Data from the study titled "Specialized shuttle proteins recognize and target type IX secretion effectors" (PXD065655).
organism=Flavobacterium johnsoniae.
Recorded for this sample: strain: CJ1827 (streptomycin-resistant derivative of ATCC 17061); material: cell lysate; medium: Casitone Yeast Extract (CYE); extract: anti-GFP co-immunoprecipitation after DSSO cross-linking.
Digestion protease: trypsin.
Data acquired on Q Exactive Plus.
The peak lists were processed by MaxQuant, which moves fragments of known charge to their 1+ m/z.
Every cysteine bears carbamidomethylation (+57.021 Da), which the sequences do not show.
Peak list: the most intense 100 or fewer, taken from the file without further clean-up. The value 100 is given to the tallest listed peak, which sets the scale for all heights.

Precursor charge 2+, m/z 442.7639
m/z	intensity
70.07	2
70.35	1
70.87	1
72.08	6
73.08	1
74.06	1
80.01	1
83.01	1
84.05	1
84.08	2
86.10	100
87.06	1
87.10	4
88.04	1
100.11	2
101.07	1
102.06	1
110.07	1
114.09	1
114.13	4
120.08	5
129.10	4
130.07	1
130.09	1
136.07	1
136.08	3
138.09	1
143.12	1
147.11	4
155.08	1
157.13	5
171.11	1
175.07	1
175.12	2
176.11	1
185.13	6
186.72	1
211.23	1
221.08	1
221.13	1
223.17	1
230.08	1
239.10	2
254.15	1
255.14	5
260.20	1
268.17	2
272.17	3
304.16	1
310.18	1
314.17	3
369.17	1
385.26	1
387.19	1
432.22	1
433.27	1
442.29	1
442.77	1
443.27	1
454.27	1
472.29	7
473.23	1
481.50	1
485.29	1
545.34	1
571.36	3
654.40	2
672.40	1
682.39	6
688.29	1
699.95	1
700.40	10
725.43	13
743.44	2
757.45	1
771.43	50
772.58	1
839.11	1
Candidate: not identified
Observed mass: 883.513 Da